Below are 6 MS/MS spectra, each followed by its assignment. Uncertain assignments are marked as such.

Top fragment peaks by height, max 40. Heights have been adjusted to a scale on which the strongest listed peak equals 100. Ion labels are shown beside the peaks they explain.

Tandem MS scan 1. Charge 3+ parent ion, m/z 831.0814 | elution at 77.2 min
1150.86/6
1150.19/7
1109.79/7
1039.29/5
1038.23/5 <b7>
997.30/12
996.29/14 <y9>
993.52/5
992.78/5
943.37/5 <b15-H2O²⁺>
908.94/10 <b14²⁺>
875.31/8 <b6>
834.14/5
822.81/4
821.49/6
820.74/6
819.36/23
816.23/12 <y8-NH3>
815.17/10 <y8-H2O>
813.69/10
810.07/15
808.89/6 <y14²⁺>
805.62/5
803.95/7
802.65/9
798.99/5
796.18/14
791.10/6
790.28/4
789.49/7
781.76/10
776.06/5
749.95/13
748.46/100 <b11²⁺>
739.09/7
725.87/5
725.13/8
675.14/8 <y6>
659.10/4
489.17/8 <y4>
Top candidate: (+229.16)-FIEAGQYN(+0.98)DNLYGTSVQSVR, low; else (+229.16)-FIEAGQYNDN(+0.98)LYGTSVQSVR, low
The site of the modification is ambiguous.

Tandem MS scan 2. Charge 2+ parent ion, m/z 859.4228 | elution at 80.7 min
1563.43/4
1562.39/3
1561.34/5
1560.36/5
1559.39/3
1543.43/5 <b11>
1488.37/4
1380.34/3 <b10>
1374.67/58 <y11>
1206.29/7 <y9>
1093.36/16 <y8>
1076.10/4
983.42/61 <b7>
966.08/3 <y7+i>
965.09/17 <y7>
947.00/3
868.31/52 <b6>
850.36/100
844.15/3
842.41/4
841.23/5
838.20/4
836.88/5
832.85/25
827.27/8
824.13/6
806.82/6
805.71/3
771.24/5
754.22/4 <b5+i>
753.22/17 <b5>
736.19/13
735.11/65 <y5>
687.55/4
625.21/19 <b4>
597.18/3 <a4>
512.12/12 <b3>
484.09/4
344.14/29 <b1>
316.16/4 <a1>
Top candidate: (+229.16)-NPAIQN(+0.98)DFSYYR, high

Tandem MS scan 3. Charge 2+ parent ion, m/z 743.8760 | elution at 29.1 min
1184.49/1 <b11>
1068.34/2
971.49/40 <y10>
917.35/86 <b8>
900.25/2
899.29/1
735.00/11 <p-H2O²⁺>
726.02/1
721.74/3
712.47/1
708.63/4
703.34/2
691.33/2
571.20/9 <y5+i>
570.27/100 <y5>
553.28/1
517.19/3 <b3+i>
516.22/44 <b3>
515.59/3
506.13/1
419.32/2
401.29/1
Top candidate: (+229.16)-GNN(+0.98)GGATDPAVQR, fairly high

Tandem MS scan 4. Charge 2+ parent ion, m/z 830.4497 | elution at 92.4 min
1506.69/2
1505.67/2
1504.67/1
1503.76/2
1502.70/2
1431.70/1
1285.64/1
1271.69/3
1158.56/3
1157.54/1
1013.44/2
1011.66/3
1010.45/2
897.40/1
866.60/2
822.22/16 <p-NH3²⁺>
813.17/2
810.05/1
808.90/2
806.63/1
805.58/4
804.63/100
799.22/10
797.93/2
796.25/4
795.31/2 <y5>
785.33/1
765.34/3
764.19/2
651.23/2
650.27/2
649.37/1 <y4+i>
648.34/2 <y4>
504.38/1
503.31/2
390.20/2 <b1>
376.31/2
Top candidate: (+229.16)-C(+57.02)LFNTFGSQK(+229.16), fairly high

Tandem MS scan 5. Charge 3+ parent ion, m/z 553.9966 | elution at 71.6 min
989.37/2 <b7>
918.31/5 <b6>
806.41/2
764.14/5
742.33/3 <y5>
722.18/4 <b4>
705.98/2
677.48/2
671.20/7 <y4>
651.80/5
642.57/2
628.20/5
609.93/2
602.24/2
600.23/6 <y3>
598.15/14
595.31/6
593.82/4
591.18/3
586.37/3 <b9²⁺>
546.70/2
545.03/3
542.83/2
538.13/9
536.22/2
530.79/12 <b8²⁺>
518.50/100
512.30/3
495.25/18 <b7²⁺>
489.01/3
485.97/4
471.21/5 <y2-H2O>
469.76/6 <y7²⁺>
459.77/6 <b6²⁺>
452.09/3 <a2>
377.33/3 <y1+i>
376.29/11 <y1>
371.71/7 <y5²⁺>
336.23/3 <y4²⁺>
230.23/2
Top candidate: (+229.16)-YSLEPVAAE(-18.01)LK(+229.16), medium

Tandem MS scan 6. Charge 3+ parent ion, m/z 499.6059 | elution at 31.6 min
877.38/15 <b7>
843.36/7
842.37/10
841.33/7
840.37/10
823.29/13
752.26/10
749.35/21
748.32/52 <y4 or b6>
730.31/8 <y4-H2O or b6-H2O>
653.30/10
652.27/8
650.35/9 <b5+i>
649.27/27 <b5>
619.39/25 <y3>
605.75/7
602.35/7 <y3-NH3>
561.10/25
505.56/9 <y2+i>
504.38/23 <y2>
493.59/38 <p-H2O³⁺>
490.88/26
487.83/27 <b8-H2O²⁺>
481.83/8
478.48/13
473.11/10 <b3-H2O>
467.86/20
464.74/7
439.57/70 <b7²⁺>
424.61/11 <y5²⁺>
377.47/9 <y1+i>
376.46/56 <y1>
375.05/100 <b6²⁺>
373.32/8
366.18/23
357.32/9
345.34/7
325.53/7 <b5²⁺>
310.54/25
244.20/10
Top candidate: (+229.16)-SSSSAVEDQK(+229.16) at M+1, high

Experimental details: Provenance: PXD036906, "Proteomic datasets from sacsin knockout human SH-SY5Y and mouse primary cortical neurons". Sampled organism(s): Mus musculus. Protease for the digest: trypsin. Fragmentation by CID. Fragment m/z values are accurate only to about 0.5.